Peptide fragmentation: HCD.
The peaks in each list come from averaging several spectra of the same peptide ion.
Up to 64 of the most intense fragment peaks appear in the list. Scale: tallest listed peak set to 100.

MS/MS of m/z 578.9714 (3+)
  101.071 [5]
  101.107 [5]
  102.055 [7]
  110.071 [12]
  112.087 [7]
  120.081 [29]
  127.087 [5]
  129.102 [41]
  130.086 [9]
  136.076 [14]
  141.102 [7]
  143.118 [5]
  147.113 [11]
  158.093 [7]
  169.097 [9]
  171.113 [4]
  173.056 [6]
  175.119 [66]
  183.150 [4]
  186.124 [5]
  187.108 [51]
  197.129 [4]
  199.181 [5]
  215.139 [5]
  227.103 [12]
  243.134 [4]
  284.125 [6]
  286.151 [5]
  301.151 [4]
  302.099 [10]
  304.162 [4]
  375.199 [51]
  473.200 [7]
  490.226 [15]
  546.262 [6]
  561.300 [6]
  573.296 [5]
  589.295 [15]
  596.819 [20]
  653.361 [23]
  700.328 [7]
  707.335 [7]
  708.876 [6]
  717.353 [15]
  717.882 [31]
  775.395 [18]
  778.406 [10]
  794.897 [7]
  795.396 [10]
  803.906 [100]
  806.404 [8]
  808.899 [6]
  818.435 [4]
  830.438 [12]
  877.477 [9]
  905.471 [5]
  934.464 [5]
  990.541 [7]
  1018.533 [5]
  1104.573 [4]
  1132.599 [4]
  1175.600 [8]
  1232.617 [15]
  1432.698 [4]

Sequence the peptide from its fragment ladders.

The precursor ion (m/z 578.9714, charge 3+) has a neutral mass of 1733.892 Da.

The y-ion series, read from the C-terminus, with a start of 19.018 (water plus a proton):
y1 175.119: +156.101 = R
y2 304.162: +129.043 = E
y3 375.199: +71.037 = A
y4 490.226: +115.027 = D
y5 589.295: +99.069 = V
y6 717.353: +128.058 = Q
y7 830.438: +113.085 = L/I
The whole peptide (MH+) lies 904.46 above the last y ion, matching a gap (residues unknown)

b ladder, starting at 1.007 for a proton, read from the N-terminus:
b2 186.124: +185.117 = perhaps G + K (order unknown)
b3 301.151: +115.027 = D
b ion 707.335: +406.184 = a gap (residues unknown)
b ion 806.404: +99.069 = V
b ion 905.471: +99.067 = V

Result: {185.117}D{406.184}VVLQVDAER, incomplete where a mass is shown. Any L could be I.

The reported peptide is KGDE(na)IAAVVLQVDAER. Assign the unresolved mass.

KG accounts for the 185.117 gap (calc. 185.116).
E(na)IAA accounts for the 406.184 gap (calc. 406.183).
The whole peptide comes to 1733.892 Da, against 1733.892 measured.

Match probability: 99%
Fragment matches: {"101.071": "imm(Q)", "101.107": "a1", "102.055": "imm(E)", "112.087": "imm(R-NH3)", "143.118": "internal AV-CO", "158.093": "y1-NH3", "169.097": "b2-NH3", "171.113": "internal AV", "173.056": "internal GD", "175.119": "y1", "186.124": "b2", "284.125": "b3-NH3", "286.151": "y2-H2O", "301.151": "b3", "304.162": "y2", "375.199": "y3", "473.200": "y4-NH3", "490.226": "y4", "573.296": "precursor-NH3+++", "589.295": "y5", "700.328": "y6-NH3", "707.335": "b7", "708.876": "y13-H2O++", "717.353": "y6", "717.882": "y13++", "775.395": "y14++", "778.406": "a8", "794.897": "y15-H2O++", "795.396": "y15-NH3++", "803.906": "y15++", "806.404": "b8", "830.438": "y7", "877.477": "a9", "905.471": "b9"}